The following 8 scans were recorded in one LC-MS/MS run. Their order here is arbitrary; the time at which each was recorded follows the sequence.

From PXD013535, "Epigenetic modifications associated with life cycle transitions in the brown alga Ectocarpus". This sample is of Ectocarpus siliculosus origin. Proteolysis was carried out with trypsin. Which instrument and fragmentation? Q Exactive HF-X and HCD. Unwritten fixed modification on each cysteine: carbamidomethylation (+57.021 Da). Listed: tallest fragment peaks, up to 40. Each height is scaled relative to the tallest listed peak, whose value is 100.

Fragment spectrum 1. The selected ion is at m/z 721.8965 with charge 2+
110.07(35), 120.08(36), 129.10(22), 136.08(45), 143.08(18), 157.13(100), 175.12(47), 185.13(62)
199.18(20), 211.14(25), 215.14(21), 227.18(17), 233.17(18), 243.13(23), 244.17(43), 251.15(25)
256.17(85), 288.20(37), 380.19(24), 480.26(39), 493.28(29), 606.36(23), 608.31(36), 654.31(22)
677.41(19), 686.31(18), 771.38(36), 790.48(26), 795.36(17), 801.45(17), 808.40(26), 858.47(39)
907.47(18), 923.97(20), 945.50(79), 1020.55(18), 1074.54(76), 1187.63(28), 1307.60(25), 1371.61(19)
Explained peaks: 143.08: b2; 175.12: y1; 256.17: b3; 288.20: y2; 801.45: y7; 858.47: y8; 945.50: y9; 1074.54: y10; 1187.63: y11
Proposed peptides:
* AALLESGGVDELLR	99%
Retention time: 74.2 min

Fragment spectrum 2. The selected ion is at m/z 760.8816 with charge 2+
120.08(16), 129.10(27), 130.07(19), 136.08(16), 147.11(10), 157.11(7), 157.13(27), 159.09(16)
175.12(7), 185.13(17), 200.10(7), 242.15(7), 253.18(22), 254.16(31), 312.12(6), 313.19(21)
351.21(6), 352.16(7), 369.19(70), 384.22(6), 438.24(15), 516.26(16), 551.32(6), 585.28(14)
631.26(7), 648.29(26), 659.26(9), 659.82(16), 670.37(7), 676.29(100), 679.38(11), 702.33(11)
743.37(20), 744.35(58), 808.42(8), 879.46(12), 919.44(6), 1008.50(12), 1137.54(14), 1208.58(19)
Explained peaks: 120.08: imm F; 129.10: y1-H2O; 147.11: y1; 157.13: a2; 185.13: b2; 313.19: b3; 384.22: b4; 438.24: y4; 551.32: y5; 659.82: y12-H2O²⁺; 679.38: y6; 808.42: y7; 879.46: y8; 1008.50: y9; 1137.54: y10; 1208.58: y11
Proposed peptides:
* ALQAEEAEQLSGFK	99%
Retention time: 56.4 min

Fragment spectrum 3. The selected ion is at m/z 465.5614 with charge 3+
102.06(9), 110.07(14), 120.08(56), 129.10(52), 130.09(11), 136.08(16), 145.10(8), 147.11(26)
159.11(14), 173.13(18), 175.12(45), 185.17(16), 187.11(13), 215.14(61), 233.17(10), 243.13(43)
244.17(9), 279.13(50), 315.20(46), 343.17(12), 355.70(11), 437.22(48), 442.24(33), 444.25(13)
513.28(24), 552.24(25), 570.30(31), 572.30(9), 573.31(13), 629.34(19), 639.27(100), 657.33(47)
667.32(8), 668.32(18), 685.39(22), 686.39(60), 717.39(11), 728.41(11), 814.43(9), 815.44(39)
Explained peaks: 102.06: imm E; 120.08: imm F; 175.12: y1; 343.17: b3; 437.22: y3; 442.24: b4; 513.28: b5; 552.24: y4; 570.30: b6; 629.34: a7; 639.27: y5; 657.33: b7
Proposed peptides:
* RGEVAGSVSDFDR	99%
Looks chimeric with: IEIQEPAK (2+), giving 147.11: y1; 243.13: b2; 315.20: y3; 444.25: y4; 572.30: y5; 685.39: y6; 814.43: y7
Retention time: 33.6 min

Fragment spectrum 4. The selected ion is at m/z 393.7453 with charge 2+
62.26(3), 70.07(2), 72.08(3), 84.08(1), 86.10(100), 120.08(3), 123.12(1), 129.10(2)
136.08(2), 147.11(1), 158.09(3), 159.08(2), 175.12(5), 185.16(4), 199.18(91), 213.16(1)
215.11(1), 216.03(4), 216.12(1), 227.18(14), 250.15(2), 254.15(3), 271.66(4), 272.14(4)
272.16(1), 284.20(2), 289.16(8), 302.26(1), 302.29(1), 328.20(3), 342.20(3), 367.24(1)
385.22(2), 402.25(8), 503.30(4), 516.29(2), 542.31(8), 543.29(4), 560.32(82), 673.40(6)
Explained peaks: 86.10: imm L/I; 158.09: y1-NH3; 159.08: internal GT; 175.12: y1; 199.18: a2; 215.11: y2-NH3; 227.18: b2; 271.66: y6-H2O²⁺; 272.14: y3-NH3; 284.20: b3; 289.16: y3; 328.20: y7-H2O²⁺; 367.24: b4-H2O; 385.22: y4-NH3; 402.25: y4; 503.30: y5; 542.31: y6-H2O; 543.29: y6-NH3; 560.32: y6; 673.40: y7
Proposed peptides:
* LIGTLGGR	99%
Retention time: 37.5 min

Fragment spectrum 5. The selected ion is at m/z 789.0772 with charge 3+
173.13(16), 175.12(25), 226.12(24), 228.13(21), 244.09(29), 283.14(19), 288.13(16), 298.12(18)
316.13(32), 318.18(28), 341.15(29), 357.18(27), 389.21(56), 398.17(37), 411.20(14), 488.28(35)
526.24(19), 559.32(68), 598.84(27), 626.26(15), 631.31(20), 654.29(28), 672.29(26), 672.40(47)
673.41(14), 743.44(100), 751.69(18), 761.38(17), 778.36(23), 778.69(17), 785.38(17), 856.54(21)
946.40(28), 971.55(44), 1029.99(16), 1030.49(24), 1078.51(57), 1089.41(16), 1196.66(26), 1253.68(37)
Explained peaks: 226.12: internal PQ; 228.13: internal IN; 244.09: internal NE; 283.14: internal QGP; 288.13: a2; 298.12: b2-H2O; 316.13: b2; 318.18: y3; 341.15: internal PQD; 357.18: internal INE; 389.21: y4; 398.17: internal GPQD; 411.20: b3-H2O; 488.28: y5; 526.24: b4-NH3; 559.32: y6; 598.84: y12²⁺; 654.29: b5-H2O; 672.29: b5; 672.40: y7; 743.44: y8; 785.38: b6; 971.55: y10; 1196.66: y12; 1253.68: y13
Proposed peptides:
* EWINELQAQGPQDIAIAVAGNK	99%
Retention time: 86.1 min

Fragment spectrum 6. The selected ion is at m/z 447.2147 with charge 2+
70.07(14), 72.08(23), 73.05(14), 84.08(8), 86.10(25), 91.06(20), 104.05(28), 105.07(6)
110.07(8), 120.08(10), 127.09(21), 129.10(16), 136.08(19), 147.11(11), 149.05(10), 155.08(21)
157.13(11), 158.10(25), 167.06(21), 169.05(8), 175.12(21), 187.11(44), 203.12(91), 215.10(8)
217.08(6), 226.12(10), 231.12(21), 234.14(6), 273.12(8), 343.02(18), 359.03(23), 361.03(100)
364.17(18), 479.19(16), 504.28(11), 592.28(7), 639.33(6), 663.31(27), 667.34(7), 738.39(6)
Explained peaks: 72.08: imm V; 84.08: imm K-NH3; 86.10: imm L/I; 104.05: imm M; 129.10: y1-H2O; 147.11: y1; 203.12: a2; 231.12: b2; 364.17: y3; 479.19: y4; 592.28: y5; 663.31: y6
Proposed peptides:
* MVAIDGCK	99%
Retention time: 31.4 min

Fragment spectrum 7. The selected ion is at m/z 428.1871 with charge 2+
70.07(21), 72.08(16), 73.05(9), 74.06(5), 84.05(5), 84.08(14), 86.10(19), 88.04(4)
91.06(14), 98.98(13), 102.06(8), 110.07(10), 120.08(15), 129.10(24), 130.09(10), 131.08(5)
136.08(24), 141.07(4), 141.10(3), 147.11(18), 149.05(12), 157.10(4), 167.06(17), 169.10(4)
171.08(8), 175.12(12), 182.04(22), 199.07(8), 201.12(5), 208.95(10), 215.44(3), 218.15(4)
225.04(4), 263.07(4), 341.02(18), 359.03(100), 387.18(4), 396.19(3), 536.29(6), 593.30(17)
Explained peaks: 70.07: imm P; 74.06: imm T; 88.04: a1; 136.08: imm Y; 175.12: y1; 199.07: b2-CH4SO; 263.07: b2; 396.19: parent-CH4SO²⁺; 536.29: y4; 593.30: y5
Proposed peptides:
* DM[Oxidation]GPYTR	95%
Retention time: 22.5 min

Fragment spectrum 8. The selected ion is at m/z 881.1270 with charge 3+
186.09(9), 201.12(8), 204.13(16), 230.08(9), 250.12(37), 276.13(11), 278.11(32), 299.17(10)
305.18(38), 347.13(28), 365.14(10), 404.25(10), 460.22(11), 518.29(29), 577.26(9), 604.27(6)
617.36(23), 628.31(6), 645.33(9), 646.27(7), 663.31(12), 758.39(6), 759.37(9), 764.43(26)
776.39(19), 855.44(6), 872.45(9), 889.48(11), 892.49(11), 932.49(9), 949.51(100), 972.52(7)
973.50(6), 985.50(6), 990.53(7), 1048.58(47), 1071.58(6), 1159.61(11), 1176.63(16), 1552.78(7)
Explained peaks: 186.09: internal GQ; 201.12: internal SL; 204.13: y2; 230.08: internal DN; 250.12: a2; 276.13: internal FQ; 278.11: b2; 299.17: internal LGQ; 305.18: y3; 347.13: b3-H2O; 365.14: b3; 404.25: y4; 460.22: b4-H2O; 518.29: y5; 617.36: y6; 663.31: b6; 758.39: b7-H2O; 759.37: b7-NH3; 764.43: y7; 776.39: b7; 872.45: b8-NH3; 889.48: b8; 892.49: y8; 932.49: y9-NH3; 949.51: y9; 972.52: b9-H2O; 973.50: b9-NH3; 990.53: b9; 1048.58: y10; 1071.58: b10-H2O; 1159.61: y11-NH3; 1176.63: y11; 1552.78: y14
Proposed peptides:
* NYSLGQILTVDNFQVGQFVNVTGK	99%
Retention time: 98.9 min